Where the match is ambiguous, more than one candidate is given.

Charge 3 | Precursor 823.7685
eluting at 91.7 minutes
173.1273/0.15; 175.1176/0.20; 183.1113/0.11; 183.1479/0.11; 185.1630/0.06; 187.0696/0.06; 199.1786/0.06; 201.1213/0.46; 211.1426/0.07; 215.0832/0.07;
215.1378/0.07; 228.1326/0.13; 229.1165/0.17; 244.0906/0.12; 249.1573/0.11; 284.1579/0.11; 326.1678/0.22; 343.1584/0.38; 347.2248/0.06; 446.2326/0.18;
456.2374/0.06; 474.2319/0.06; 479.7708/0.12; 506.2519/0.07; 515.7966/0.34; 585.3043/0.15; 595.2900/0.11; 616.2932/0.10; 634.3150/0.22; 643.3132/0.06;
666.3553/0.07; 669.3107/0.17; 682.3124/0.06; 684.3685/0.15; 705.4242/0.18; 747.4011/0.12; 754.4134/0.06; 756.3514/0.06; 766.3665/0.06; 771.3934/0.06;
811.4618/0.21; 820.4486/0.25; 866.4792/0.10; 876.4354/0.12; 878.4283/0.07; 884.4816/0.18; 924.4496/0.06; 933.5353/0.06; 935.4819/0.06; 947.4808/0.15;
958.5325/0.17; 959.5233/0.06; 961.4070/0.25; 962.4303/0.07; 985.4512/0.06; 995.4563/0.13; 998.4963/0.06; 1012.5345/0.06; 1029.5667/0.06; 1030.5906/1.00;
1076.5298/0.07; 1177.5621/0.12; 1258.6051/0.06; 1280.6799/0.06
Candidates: {"DLNIKINFAC(cam)SYPLDMKVSLK": 0.99}
Modified residues: carbamidomethylation on C10; Formula: C111H181N27O32S2; Calculated monoisotopic mass: 2468.2807 Da; Share of listed intensity explained: 59%; Backbone bonds with an ion: 12 of 20; Organism: Homo sapiens; Order not fixed by the main ion series: D1-L2, K5-N7, S11-Y12, M16-V18, S19-K21
Peak assignments: 347.2248 = y3; 705.4242 = y6; 820.4486 = y7; 933.5353 = y8; 1030.5906 = y9; 515.7966 = y9^2; 1280.6799 = y11; 229.1165 = b2; 343.1584 = b3; 456.2374 = b4; 811.4618 = b7; 958.5325 = b8; 479.7708 = b8^2; 1029.5667 = b9; 595.2900 = b10^2; 215.1378 = y4-17^2; 878.4283 = y15-17^2; 284.1579 = b5-17^2; 1012.5345 = b9-17; 1258.6051 = b11-18; 201.1213 = a2; 183.1479 = int. PL-28; 211.1426 = int. PL; 228.1326 = int. LN; 326.1678 = int. PLD; 446.2326 = int. INFA; 474.2319 = int. DMKV; 585.3043 = int. PLDMK; 684.3685 = int. PLDMKV

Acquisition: Biological source: Homo sapiens. Conditions of this sample: material: urine; method: MStern blot, Q Exactive, 75 min gradient, DDA. Digested with trypsin. Frag. method: HCD.